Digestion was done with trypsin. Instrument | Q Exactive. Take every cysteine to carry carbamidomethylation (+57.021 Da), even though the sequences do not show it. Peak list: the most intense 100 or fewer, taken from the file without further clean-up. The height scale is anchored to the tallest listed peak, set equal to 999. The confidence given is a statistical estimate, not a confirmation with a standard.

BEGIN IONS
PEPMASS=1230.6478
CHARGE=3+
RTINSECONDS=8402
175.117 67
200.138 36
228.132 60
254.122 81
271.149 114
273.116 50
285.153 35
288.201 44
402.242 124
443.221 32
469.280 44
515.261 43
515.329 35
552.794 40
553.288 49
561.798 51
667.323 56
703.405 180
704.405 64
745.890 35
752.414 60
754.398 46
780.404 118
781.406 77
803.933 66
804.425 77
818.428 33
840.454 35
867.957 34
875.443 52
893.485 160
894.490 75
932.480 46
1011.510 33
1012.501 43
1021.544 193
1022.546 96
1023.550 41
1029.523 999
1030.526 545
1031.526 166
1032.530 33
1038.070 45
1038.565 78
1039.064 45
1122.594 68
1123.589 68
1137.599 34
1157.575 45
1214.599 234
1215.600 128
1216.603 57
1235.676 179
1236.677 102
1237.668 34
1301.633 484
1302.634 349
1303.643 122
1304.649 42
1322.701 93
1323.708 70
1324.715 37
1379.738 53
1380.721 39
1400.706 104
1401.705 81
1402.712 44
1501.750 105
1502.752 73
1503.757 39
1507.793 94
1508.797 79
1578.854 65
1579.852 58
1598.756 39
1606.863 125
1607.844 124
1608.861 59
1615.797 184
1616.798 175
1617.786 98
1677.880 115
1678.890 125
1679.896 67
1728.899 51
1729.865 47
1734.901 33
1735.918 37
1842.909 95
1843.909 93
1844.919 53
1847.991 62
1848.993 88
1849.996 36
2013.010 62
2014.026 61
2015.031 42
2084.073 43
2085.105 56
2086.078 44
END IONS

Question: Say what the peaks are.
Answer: 175.117 y1; 200.138 int. NI-CO; 228.132 int. NI; 254.122 b2-NH3; 271.149 b2; 273.116 int. SGQ; 285.153 int. GQV; 288.201 y2; 402.242 y3; 443.221 int. NINT; 515.261 y10(2+); 515.329 y4; 552.794 b10-H2O(2+); 553.288 b5; 561.798 b10(2+); 667.323 b6; 703.405 y6; 704.405 y6+i; 745.890 b14-NH3(2+); 752.414 a7; 754.398 b14(2+); 780.404 b7; 781.406 b7+i; 803.933 b15(2+); 818.428 y7; 867.957 b17(2+); 875.443 y8; 893.485 b8; 894.490 b8+i; 932.480 y9; 1011.510 y10-H2O; 1012.501 y10-NH3; 1021.544 b9; 1022.546 b9+i; 1023.550 b9+2i; 1029.523 y10; 1030.526 y10+i; 1031.526 y10+2i; 1032.530 y10+3i; 1038.070 b20(2+); 1038.565 b20(2+)+i; 1039.064 b20(2+)+2i; 1122.594 b10; 1123.589 b10+i; 1157.575 y11; 1214.599 y12; 1215.600 y12+i; 1216.603 y12+2i; 1235.676 b11; 1236.677 b11+i; 1301.633 y13; 1302.634 y13+i; 1303.643 y13+2i; 1304.649 y13+3i; 1322.701 b12; 1323.708 b12+i; 1324.715 b12+2i; 1379.738 b13; 1400.706 y14; 1401.705 y14+i; 1402.712 y14+2i; 1501.750 y15; 1502.752 y15+i; 1503.757 y15+2i; 1507.793 b14; 1508.797 b14+i; 1578.854 a15; 1579.852 a15+i; 1598.756 y16-NH3; 1606.863 b15; 1615.797 y16; 1616.798 y16+i; 1677.880 b16; 1678.890 b16+i; 1679.896 b16+2i; 1728.899 y17; 1734.901 b17; 1735.918 b17+i; 1842.909 y18; 1843.909 y18+i; 1844.919 y18+2i; 1847.991 b18; 1848.993 b18+i; 1849.996 b18+2i; 2013.010 y20; 2014.026 y20+i; 2015.031 y20+2i; 2084.073 y21

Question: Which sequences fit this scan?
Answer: NRPNANILQTLSGQVAGLNINTVSGQPGGDSTINLR [99%]